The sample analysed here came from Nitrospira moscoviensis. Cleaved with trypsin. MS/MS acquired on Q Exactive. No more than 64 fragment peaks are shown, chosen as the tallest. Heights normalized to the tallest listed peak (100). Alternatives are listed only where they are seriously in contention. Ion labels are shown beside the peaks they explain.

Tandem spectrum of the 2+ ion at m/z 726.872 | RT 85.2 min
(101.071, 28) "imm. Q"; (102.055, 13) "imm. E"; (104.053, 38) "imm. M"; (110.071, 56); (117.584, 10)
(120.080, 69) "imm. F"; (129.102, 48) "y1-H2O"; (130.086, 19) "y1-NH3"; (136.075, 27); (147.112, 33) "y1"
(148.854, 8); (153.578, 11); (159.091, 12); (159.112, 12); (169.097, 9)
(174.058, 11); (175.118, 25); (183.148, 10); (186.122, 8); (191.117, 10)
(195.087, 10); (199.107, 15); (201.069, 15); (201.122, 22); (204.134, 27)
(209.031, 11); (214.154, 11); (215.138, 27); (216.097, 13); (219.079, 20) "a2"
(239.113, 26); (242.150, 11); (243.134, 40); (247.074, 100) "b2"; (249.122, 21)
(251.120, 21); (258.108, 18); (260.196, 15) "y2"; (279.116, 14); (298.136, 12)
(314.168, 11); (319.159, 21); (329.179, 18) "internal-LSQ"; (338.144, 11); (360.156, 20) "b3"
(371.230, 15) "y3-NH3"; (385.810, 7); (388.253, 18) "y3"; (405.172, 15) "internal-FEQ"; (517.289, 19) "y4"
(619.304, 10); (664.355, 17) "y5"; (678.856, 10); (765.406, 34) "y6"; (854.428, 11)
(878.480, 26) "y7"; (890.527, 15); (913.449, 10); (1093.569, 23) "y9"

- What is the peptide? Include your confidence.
  MDLSQLTFEQLK (confidence 99%)

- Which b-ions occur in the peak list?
  b2 and b3.

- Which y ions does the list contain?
  y1, y2, y3, y4, y5, y6, y7 and y9.

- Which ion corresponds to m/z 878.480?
  The ion at m/z 878.480 is y7, corresponding to the last 7 residues (LTFEQLK), charge 1+.